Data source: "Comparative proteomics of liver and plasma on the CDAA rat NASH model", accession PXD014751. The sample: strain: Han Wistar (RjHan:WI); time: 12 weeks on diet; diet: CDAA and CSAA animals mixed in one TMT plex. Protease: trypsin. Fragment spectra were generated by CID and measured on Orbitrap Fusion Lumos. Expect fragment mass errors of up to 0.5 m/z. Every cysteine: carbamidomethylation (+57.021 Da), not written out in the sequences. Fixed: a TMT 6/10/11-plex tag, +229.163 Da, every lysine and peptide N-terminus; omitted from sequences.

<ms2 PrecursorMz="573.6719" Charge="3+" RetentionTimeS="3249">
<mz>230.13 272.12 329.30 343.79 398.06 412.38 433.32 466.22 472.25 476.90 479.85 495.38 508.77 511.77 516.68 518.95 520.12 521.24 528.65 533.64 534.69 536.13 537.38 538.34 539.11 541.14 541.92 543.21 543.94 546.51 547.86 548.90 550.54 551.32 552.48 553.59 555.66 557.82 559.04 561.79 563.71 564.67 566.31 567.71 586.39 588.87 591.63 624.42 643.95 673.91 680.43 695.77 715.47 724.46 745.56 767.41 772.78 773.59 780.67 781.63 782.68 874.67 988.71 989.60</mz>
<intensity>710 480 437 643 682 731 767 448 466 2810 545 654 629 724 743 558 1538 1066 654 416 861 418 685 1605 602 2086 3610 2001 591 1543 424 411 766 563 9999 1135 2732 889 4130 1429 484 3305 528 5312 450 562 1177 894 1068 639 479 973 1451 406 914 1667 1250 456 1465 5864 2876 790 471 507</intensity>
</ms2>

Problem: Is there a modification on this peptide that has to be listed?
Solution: None.

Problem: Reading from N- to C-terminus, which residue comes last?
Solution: Arginine, i.e. R.

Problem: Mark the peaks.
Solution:
  472.25 y4
  543.21 y5
  680.43 y6
  767.41 y7
  695.77 y10++
  329.30 b1
  476.90 b4++
  588.87 b6++
  624.42 b7++
  673.91 b8++
  724.46 b9++
  772.78 b10++
  715.47 b9-H2O++
  567.71 p-H2O+++

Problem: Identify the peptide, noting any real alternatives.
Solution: VKHESHAVTPR (firm)

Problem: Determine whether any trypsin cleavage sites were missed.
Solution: Cleavage did not occur after K2; the total is 1.

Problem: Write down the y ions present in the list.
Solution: y4, y5, y6, y7 and y10.